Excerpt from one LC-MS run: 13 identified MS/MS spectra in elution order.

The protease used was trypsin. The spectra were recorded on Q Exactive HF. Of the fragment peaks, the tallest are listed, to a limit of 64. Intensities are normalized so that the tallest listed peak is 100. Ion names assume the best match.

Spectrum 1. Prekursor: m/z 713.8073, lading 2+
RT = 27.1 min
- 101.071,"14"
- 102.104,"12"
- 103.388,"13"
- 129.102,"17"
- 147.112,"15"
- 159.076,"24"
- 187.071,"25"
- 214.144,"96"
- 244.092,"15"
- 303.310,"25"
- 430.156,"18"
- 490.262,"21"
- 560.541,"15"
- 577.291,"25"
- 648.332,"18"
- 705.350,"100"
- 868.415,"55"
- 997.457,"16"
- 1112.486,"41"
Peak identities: 101.07 immonium Q, 129.10 y1-H2O, 147.11 y1, 159.08 a2, 187.07 b2, 244.09 int QD, 430.16 b4, 490.26 y4, 577.29 y5, 648.33 y6, 705.35 y7, 868.42 y8, 997.46 y9, 1112.49 y10
Match: DAQDEYGASSQQK, 0.99
Modifications: none | Chemical formula: C57H87N17O26 | Precursor error: -0.5 ppm | Matched intensity: 71%

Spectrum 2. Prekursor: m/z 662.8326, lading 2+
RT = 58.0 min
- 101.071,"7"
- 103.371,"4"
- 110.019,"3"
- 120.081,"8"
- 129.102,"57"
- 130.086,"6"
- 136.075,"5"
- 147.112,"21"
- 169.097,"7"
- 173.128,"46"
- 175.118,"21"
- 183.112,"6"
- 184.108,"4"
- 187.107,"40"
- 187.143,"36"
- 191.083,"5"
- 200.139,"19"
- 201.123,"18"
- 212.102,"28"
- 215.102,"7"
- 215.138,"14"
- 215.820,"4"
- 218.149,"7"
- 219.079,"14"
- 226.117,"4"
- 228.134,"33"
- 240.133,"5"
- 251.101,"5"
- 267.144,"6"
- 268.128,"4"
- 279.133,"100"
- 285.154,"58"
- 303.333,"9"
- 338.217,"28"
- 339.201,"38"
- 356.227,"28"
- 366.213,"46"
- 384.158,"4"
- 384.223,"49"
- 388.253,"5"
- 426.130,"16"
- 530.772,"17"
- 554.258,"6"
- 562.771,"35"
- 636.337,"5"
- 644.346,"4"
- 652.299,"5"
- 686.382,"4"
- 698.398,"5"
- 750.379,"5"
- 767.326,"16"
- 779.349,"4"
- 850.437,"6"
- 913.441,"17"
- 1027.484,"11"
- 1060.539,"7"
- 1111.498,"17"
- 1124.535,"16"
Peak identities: 129.10 y1-H2O, 130.09 y1-NH3, 136.08 immonium Y, 147.11 y1, 173.13 a2, 183.11 b2-H2O, 200.14 y2-H2O, 201.12 b2, 218.15 y2, 388.25 y4, 530.77 y10-CH4SO++, 554.26 y10-NH3++, 562.77 y10++, 636.34 y6, 686.38 y7-CH4SO, 750.38 y7, 913.44 y8, 1027.48 y9, 1060.54 y10-CH4SO, 1124.54 y10
Match: SIPNYNTM(ox)GLAK, 0.99
Modifications: oxidation on M8 | Chemical formula: C57H93N15O19S | Precursor error: +1.0 ppm | Matched intensity: 31%

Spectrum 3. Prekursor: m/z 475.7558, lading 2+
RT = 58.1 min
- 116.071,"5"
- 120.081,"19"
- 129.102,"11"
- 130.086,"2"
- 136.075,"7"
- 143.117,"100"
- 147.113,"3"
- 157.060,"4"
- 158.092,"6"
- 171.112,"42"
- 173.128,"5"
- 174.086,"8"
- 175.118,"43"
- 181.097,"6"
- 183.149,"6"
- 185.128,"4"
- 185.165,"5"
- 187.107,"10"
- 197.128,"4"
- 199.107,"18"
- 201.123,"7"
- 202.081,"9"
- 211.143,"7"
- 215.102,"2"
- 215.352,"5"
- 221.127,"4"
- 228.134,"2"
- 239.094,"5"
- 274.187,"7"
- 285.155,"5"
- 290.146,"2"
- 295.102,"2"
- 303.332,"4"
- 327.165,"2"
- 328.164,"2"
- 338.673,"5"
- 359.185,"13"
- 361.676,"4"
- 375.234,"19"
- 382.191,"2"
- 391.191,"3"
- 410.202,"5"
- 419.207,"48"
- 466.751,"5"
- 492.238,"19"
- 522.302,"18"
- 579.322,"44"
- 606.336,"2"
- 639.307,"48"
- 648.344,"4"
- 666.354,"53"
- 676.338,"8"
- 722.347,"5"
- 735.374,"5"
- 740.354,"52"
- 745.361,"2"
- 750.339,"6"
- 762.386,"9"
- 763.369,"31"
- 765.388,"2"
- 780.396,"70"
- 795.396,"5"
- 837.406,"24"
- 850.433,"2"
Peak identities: 120.08 immonium F, 143.12 a2, 158.09 y1-NH3, 171.11 b2, 173.13 int TV-CO, 174.09 int NS-CO, 175.12 y1, 201.12 int TV, 202.08 int NS, 228.13 int LN, 274.19 y2, 285.16 b3, 375.23 y3, 382.19 y7-NH3++, 466.75 prec-H2O++, 522.30 y4, 579.32 y5, 648.34 y6-H2O, 666.35 y6, 762.39 y7-H2O, 763.37 y7-NH3, 780.40 y7
Match: GLNSGFTVR, 0.99
Modifications: none | Chemical formula: C41H67N13O13 | Precursor error: -1.1 ppm | Matched intensity: 57%

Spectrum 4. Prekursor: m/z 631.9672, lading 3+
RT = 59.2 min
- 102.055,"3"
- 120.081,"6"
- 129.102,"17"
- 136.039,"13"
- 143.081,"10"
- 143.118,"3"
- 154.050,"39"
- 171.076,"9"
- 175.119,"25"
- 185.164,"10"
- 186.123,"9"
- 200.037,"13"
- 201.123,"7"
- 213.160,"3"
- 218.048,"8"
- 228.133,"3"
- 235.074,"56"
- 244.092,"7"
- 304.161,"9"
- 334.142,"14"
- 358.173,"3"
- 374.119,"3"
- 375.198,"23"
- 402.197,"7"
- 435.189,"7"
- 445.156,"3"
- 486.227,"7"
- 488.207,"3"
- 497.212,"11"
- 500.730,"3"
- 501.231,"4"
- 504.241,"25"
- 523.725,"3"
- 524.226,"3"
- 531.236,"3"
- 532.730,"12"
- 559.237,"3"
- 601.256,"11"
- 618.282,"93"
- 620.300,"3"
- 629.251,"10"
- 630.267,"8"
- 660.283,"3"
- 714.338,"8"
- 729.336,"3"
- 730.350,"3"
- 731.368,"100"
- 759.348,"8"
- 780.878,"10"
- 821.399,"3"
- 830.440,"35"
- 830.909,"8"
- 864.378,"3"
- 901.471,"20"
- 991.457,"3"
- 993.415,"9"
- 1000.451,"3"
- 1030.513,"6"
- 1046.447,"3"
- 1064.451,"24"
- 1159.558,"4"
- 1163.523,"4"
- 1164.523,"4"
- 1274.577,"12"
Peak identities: 102.06 immonium E, 171.08 b2-CH4SO, 175.12 y1, 185.16 int VL-CO, 186.12 int GK, 201.12 int VT, 213.16 int VL, 228.13 int LN, 235.07 b2, 244.09 int NE, 304.16 y2, 334.14 b3, 358.17 y3-NH3, 374.12 int DEE, 375.20 y3, 402.20 int TGKD, 435.19 b4, 445.16 int DEEA, 486.23 y4-H2O, 488.21 b9-H2O++, 497.21 b9++, 504.24 y4, 523.73 b10-H2O++, 524.23 b10-H2O++ 13C, 532.73 b10++, 601.26 y5-NH3, 618.28 y5, 620.30 b6, 714.34 y6-NH3, 730.35 y13++, 731.37 y6, 780.88 y14++, 821.40 y15-H2O++, 830.44 y7, 864.38 b8, 901.47 y8, 993.42 b9, 1000.45 b10-CH4SO, 1030.51 y9, 1046.45 b10-H2O, 1064.45 b10, 1159.56 y10, 1163.52 b11, 1164.52 b11 13C, 1274.58 y11
Match: SM(ox)VTGKDEEAVLNEAER, 0.99
Modifications: oxidation on M2 | Chemical formula: C76H128N22O32S | Precursor error: +0.6 ppm | Matched intensity: 79%

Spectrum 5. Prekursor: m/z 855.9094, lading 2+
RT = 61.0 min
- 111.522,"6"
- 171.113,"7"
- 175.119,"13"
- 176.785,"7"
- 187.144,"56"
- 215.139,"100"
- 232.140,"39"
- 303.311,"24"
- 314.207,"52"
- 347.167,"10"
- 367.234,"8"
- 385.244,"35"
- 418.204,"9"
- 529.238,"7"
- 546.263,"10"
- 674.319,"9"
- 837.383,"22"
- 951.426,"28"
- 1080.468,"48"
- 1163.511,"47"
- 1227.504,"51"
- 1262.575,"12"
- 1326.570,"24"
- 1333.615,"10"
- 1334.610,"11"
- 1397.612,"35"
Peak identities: 171.11 int VA, 175.12 y1, 187.14 a2, 215.14 b2, 232.14 y2, 314.21 b3, 347.17 y3, 367.23 b4-H2O, 385.24 b4, 418.20 y4, 529.24 y5-NH3, 546.26 y5, 674.32 y6, 837.38 y7, 951.43 y8, 1080.47 y9, 1163.51 y10-CH4SO, 1227.50 y10, 1262.58 y11-CH4SO, 1326.57 y11, 1333.62 y12-CH4SO, 1334.61 y12-CH4SO 13C, 1397.61 y12
Match: TLVAVM(ox)ENYQQADGR, 0.99
Modifications: oxidation on M6 | Chemical formula: C71H115N21O26S | Precursor error: -0.0 ppm | Matched intensity: 95%

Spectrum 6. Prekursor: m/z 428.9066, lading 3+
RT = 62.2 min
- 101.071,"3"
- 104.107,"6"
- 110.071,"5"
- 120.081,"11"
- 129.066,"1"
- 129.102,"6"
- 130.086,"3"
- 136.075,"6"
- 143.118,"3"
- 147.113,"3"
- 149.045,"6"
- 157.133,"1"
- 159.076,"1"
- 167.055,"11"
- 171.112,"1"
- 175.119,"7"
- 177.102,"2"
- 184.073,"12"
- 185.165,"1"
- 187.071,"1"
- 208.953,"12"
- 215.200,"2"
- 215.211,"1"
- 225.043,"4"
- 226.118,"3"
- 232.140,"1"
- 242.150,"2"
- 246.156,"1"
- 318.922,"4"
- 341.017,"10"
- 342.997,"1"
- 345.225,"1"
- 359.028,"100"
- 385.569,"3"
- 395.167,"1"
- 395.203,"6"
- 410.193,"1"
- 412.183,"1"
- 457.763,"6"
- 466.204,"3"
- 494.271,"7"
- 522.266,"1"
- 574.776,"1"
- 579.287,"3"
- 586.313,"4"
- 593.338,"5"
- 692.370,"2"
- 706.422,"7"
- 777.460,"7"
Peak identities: 110.07 immonium H, 136.08 immonium Y, 143.12 a2, 171.11 b2, 175.12 y1, 232.14 y2, 242.15 b3, 395.17 int GAEH, 395.20 y3, 457.76 y8++, 494.27 y4, 579.29 b6, 586.31 y11++, 593.34 y5, 692.37 b7, 706.42 y6, 777.46 y7
Match: LGAEHALVVYGR, 0.99
Modifications: none | Chemical formula: C58H93N17O16 | Precursor error: -0.5 ppm | Matched intensity: 25%

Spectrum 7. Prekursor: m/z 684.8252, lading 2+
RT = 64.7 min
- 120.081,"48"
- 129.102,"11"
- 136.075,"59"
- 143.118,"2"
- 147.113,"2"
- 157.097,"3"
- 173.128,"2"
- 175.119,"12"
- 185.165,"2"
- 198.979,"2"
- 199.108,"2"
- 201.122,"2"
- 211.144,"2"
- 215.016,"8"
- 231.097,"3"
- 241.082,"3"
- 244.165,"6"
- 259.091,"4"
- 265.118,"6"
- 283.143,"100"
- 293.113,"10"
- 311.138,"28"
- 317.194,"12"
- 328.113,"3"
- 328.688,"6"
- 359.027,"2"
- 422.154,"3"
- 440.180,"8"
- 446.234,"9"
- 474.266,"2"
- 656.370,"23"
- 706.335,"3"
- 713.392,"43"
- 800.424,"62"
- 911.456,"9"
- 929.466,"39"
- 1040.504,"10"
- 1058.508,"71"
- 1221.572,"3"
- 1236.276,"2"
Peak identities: 120.08 immonium F, 136.08 immonium Y, 175.12 y1, 211.14 int PL, 231.10 int EE-CO, 241.08 int EE-H2O, 259.09 int EE, 265.12 int YE-CO, 283.14 a2, 293.11 int YE, 311.14 b2, 317.19 y3, 328.69 y6++, 422.15 int YEE, 440.18 b3, 446.23 y4, 656.37 y6, 713.39 y7, 800.42 y8, 911.46 y9-H2O, 929.47 y9, 1040.50 y10-H2O, 1058.51 y10, 1221.57 y11
Match: FYEESGPLEAAR, 0.99
Modifications: none | Chemical formula: C61H89N15O21 | Precursor error: +0.1 ppm | Matched intensity: 91%

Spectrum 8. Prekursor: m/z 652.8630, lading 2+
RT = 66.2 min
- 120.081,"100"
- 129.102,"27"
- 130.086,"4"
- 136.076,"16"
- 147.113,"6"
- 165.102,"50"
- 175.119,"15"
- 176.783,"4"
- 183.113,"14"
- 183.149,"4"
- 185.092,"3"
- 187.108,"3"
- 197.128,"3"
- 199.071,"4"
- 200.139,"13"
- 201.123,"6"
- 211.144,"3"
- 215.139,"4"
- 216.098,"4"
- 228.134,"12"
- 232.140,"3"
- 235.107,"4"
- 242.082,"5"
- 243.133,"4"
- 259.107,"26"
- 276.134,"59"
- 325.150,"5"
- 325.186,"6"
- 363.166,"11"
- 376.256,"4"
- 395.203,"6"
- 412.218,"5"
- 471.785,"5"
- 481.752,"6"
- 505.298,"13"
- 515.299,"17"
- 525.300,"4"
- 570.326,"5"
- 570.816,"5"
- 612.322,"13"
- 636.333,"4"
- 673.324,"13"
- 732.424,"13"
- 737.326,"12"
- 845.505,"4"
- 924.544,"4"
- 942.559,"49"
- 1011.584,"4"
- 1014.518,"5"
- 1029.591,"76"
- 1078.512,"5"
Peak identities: 120.08 immonium F, 129.10 y1-H2O, 130.09 y1-NH3, 147.11 y1, 183.15 int PI-CO, 185.09 int SP, 200.14 int IN-CO, 211.14 int PI, 215.14 int IE-CO, 216.10 int QS, 228.13 int IN, 243.13 int IE, 259.11 b2-NH3, 276.13 b2, 325.19 int PIN, 363.17 b3, 376.26 y3, 412.22 int SPIN, 471.79 y8++, 505.30 y4, 515.30 y9++, 570.33 y10-H2O++, 732.42 y6, 845.51 y7, 924.54 y8-H2O, 942.56 y8, 1011.58 y9-H2O, 1029.59 y9
Match: FQSPINIETKK, 0.99
Modifications: none | Chemical formula: C59H97N15O18 | Precursor error: -1.6 ppm | Matched intensity: 70%

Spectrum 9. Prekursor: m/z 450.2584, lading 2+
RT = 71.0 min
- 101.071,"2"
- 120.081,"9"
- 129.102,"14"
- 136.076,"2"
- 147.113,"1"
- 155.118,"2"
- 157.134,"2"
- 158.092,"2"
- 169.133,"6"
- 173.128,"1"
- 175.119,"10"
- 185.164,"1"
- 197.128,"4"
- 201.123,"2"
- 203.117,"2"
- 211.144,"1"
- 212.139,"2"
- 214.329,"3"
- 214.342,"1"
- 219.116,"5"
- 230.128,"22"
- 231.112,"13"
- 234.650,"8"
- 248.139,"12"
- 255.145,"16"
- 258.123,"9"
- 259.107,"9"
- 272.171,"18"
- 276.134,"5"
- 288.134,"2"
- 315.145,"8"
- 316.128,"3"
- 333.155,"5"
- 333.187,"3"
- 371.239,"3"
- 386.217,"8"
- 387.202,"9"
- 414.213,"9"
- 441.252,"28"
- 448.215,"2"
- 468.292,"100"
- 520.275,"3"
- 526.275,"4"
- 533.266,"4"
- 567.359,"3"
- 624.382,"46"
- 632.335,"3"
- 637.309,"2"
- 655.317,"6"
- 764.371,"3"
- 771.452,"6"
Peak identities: 101.07 a1, 120.08 immonium F, 158.09 y1-NH3, 169.13 int VP-CO, 175.12 y1, 197.13 int VP, 234.65 y4++, 248.14 a2, 255.15 y2-NH3, 258.12 b2-H2O, 259.11 b2-NH3, 272.17 y2, 276.13 b2, 315.15 b3-H2O, 316.13 b3-NH3, 333.16 b3, 371.24 y3, 414.21 b4-H2O, 441.25 prec-H2O++, 468.29 y4, 567.36 y5, 624.38 y6, 771.45 y7
Match: QFGVPVPR, 0.99
Modifications: none | Chemical formula: C42H66N12O10 | Precursor error: -0.3 ppm | Matched intensity: 72%

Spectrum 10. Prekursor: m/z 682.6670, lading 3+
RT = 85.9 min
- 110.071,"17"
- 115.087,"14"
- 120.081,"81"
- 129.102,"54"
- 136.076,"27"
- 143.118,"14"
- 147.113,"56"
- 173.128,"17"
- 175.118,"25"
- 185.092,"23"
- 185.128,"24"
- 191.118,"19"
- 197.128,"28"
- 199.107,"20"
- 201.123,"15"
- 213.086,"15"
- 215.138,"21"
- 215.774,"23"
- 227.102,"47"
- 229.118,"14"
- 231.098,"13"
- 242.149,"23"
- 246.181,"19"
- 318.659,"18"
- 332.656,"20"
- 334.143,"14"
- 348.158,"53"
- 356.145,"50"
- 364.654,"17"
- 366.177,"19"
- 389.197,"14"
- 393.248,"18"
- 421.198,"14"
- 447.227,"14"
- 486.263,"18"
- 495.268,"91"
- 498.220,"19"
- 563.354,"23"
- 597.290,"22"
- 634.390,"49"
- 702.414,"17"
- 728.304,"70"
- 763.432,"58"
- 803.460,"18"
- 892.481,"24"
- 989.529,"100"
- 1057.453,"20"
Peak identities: 110.07 immonium H, 120.08 immonium F, 129.10 y1-H2O, 147.11 y1, 185.09 int DP-CO, 197.13 y3++, 199.11 int PE-CO, 201.12 a2, 213.09 int DP, 215.14 int LT, 227.10 int PE, 229.12 b2, 242.15 int AAV, 246.18 y2, 356.15 b6-NH3++, 364.65 b6++, 366.18 b3, 393.25 y3, 421.20 b7++, 486.26 y9-H2O++, 495.27 y9++, 498.22 int PEEAA, 563.35 y5, 597.29 int PEEAAV, 634.39 y6, 728.30 b6, 763.43 y7, 892.48 y8, 989.53 y9, 1057.45 b9
Match: LDHSQM(ox)LTDPEEAAVFVK, 0.99
Modifications: oxidation on M6 | Chemical formula: C89H140N22O31S | Precursor error: +0.8 ppm | Matched intensity: 75%

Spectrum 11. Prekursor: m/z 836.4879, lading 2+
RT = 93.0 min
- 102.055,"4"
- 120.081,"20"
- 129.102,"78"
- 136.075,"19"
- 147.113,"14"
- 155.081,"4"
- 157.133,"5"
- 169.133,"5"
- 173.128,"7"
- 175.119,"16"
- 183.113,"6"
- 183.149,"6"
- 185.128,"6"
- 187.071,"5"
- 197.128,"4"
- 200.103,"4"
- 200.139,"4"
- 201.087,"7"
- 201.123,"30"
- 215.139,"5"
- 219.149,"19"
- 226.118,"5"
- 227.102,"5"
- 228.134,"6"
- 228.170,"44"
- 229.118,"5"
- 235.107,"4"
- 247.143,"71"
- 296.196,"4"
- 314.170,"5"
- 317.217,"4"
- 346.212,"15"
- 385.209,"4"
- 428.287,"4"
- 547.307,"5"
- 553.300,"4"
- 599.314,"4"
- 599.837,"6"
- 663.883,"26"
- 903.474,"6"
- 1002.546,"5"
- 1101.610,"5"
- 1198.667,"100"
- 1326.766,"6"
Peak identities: 102.06 immonium E, 120.08 immonium F, 129.10 y1-H2O, 147.11 y1, 169.13 int PV-CO, 173.13 int VT-CO, 183.11 int VT-H2O, 187.07 int EG, 197.13 int PV, 200.14 int VQ-CO, 201.12 int VT, 219.15 a2, 228.13 int VQ, 228.17 int VK, 229.12 int EV, 247.14 b2, 296.20 int PVV, 317.22 y3, 346.21 b3, 547.31 y5, 553.30 int PVVQE, 599.84 y11++, 663.88 y12++, 903.47 y8, 1002.55 y9, 1101.61 y10, 1198.67 y11, 1326.77 y12
Match: FVVKPVVQEVTEGIK, 0.99
Modifications: none | Chemical formula: C78H130N18O22 | Precursor error: +0.3 ppm | Matched intensity: 83%

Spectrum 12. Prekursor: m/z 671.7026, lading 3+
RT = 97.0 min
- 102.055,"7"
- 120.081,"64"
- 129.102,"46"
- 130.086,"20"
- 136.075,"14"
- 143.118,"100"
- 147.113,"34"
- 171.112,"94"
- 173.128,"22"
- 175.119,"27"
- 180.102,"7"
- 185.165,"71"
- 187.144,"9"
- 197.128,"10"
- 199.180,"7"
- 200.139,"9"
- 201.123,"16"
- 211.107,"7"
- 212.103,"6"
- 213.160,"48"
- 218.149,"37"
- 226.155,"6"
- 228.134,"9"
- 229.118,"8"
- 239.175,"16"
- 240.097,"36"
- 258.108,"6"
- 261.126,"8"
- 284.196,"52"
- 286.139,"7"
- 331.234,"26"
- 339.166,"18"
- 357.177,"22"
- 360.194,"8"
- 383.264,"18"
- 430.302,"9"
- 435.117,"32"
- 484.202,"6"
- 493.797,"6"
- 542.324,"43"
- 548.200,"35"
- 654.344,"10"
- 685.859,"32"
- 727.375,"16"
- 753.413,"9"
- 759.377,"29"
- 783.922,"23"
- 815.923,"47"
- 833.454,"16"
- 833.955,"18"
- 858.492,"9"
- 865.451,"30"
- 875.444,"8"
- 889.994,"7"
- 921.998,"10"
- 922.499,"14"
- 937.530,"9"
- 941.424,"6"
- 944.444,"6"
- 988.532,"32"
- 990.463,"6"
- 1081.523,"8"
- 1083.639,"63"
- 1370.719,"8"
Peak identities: 102.06 immonium E, 129.10 y1-H2O, 130.09 y1-NH3, 143.12 a2, 147.11 y1, 171.11 b2, 185.17 int VI-CO, 200.14 y2-H2O, 201.12 y2-NH3, 213.16 int VI, 218.15 y2, 226.16 int PK, 229.12 int DL, 261.13 int IM(ox), 284.20 b3, 331.23 y3, 360.19 int VIM(ox), 383.26 b4, 430.30 y4, 435.12 int M(ox)GDD, 493.80 y9++, 542.32 y10++, 654.34 int PKEDLA, 685.86 y13++, 727.38 y14-CH4SO++, 759.38 y14++, 783.92 y15-CH4SO++, 815.92 y15++, 833.45 y16-CH4SO++, 833.96 y16-CH4SO++ 13C, 858.49 y8, 865.45 y16++, 889.99 y17-CH4SO++, 922.00 y17++, 922.50 y17++ 13C, 1083.64 y10, 1370.72 y13
Match: AVIVIM(ox)GDDPKEDLAVLAK, 0.99
Modifications: oxidation on M6 | Chemical formula: C89H153N21O29S | Precursor error: -0.2 ppm | Matched intensity: 71%

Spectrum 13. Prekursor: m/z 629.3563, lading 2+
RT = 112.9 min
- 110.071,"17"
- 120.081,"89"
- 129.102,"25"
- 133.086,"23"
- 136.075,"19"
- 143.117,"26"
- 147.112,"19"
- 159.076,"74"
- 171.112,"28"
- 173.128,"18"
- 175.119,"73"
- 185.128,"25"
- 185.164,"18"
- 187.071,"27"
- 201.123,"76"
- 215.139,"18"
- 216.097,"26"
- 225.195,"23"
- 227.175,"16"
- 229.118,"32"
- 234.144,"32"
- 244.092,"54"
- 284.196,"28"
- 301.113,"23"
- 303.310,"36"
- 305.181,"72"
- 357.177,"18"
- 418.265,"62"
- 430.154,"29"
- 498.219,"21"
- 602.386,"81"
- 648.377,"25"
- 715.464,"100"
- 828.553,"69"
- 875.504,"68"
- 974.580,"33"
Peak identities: 129.10 y1-H2O, 147.11 y1, 234.14 y2, 301.11 int AND, 305.18 y3, 418.27 y4, 430.15 b4, 602.39 y6, 715.46 y7, 828.55 y8
Match: EANDLLAILASK, 0.99
Modifications: none | Chemical formula: C55H96N14O19 | Precursor error: +0.3 ppm | Matched intensity: 36%
Probably co-isolated: AVLVNIFGGIVR (2+), giving 171.11 b2, 175.12 y1, 284.20 b3, 648.38 y6, 875.50 y8, 974.58 y9